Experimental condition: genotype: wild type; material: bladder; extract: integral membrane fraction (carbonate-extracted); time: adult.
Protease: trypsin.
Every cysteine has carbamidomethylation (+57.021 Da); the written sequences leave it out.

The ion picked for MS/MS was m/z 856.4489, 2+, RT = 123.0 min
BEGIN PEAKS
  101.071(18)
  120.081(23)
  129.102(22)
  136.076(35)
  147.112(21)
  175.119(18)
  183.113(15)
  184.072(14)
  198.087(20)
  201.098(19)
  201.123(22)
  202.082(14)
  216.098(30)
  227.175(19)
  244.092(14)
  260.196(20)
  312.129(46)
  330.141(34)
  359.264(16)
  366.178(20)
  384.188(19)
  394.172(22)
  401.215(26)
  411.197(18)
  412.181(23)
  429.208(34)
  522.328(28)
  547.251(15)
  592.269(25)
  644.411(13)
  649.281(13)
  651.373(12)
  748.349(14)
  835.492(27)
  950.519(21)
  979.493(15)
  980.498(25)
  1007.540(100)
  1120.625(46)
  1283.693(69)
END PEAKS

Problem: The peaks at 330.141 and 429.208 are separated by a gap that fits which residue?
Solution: The gap is 99.067, which matches valine (V), residue mass 99.068.

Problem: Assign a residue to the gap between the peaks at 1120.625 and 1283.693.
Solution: Observed difference: 163.068. Matching residue: tyrosine (Y). Residue mass: 163.063.

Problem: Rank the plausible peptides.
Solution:
* GGSQVYIGN(deam)ALEYVLK	99%

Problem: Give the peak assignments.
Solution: 147.112 = y1; 260.196 = y2; 359.264 = y3; 522.328 = y4; 651.373 = y5; 835.492 = y7; 950.519 = y8; 1007.540 = y9; 1120.625 = y10; 1283.693 = y11; 202.082 = b3; 330.141 = b4; 429.208 = b5; 592.269 = b6; 129.102 = y1-H2O; 184.072 = b3-H2O; 312.129 = b4-H2O; 411.197 = b5-H2O; 412.181 = b5-NH3; 401.215 = a5; 198.087 = int. SQ-H2O; 216.098 = int. SQ; 244.092 = int. GN(deam)A; 101.071 = imm(Q); 136.076 = imm(Y)

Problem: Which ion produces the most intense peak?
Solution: It is y9 at m/z 1007.540: the last 9 residues (GNALEYVLK), charge 1+.

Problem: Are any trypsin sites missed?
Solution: None present.

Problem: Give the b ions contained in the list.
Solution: b3, b4, b5 and b6.

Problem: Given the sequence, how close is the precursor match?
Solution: Using the theoretical m/z of 856.4487, one obtains an error of +0.2 ppm.